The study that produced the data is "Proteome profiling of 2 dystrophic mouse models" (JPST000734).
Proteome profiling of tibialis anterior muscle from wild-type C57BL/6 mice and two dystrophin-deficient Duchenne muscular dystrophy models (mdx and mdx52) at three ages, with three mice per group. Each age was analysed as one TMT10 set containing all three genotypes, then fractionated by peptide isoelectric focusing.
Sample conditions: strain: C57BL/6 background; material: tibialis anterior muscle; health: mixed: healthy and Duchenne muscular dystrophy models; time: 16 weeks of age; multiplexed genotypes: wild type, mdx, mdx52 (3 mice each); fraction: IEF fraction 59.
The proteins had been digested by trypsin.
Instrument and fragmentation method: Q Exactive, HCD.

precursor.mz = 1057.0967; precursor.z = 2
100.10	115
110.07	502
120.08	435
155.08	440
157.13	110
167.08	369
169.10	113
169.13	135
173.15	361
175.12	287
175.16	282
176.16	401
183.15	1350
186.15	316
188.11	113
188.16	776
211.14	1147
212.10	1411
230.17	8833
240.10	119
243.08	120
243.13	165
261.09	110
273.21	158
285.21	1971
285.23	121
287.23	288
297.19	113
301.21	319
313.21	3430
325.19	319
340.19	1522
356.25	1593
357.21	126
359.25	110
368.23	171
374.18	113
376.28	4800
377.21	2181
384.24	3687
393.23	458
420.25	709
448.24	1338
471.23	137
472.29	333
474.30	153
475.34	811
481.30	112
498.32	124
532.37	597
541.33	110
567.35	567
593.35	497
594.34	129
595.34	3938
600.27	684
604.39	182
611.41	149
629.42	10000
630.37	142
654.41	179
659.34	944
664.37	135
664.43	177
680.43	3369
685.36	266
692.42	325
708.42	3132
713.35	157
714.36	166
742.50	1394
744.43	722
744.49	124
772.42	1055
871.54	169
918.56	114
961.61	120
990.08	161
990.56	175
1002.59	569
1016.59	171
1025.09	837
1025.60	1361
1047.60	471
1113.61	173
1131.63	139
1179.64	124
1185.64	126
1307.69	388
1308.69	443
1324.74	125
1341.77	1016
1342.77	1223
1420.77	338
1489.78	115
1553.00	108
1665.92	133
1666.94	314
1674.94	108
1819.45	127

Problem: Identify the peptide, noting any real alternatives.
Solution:
- (+229.16)-M(+15.99)APNIPLEMELPGVK(+229.16) (confidence 99%)

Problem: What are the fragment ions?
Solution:
- 376.28: y1
- 475.34: y2
- 532.37: y3
- 629.42: y4
- 742.50: y5
- 871.54: y6
- 1002.59: y7
- 1131.63: y8
- 1341.77: y10
- 377.21: b1
- 448.24: b2
- 659.34: b4
- 772.42: b5
- 359.25: y1-NH3
- 611.41: y4-H2O
- 1113.61: y8-H2O
- 1324.74: y10-NH3
- 384.24: b2-CH4SO
- 481.30: b3-CH4SO
- 595.34: b4-CH4SO
- 708.42: b5-CH4SO
- 918.56: b7-CH4SO
- 1047.60: b8-CH4SO
- 1307.69: b10-CH4SO
- 1420.77: b11-CH4SO
- 420.25: a2
- 744.43: a5
- 1025.09: precursor-CH4SO^2+
- 325.19: PNI internal
- 340.19: PLE internal
- 374.18: LEM internal
- 471.23: PLEM internal
- 600.27: PLEME internal
- 664.37: PNIPLE internal
- 713.35: PLEMEL internal
- 230.17: whole tag
- 1025.60: precursor-CH4SO^2+ iso1
- 1308.69: b10-CH4SO iso1
- 1342.77: y10 iso1

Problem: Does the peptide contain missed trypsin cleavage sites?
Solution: The peptide contains none.